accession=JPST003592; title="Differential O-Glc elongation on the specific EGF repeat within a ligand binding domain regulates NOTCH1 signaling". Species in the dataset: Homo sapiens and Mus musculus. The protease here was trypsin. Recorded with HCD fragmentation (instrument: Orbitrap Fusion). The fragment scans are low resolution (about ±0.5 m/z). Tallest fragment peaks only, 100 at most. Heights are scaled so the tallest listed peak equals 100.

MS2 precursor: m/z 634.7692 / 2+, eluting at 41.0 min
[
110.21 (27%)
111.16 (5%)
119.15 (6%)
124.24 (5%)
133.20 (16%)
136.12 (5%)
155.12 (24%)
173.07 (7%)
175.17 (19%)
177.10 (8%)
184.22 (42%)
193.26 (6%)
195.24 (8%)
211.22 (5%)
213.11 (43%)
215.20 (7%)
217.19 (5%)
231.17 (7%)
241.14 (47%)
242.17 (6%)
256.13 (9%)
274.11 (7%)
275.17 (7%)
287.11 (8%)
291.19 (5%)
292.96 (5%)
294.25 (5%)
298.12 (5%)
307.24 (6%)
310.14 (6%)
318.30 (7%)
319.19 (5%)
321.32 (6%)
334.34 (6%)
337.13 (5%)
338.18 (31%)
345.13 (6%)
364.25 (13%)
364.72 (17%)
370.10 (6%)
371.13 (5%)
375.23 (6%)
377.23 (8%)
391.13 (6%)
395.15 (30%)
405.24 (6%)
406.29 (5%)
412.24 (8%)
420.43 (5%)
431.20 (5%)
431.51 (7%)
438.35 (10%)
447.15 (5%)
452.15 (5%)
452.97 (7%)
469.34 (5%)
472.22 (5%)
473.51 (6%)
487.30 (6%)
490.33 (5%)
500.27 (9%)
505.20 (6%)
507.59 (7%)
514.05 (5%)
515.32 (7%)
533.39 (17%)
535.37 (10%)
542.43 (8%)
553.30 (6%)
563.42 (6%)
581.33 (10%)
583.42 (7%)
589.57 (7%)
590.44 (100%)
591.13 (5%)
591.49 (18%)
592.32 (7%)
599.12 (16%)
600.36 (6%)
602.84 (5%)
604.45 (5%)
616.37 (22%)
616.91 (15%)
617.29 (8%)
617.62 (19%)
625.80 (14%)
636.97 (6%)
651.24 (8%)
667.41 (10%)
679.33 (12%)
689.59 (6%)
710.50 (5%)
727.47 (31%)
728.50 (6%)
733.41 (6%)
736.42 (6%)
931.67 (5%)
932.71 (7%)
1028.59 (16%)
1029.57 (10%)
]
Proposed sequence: C[Pyro-carbamidomethyl]PPGFHGPTC[Carbamidomethyl]R - 0.75
Precursor neutral mass: 1267.524 Da
Ions assigned: {"110.21": "Imm-H", "175.17": "y1+", "213.11": "a2+", "241.14": "b2+", "310.14": "a3+", "338.18": "b3+", "364.25": "y6++", "377.23": "b4-H2O+", "395.15": "b4+", "533.39": "y4+", "590.44": "y5+", "625.80": "precursor-H2O++", "679.33": "b6+", "727.47": "y6+", "728.50": "y6+ 13C", "736.42": "b7+", "1028.59": "y9+", "1029.57": "y9+ 13C"}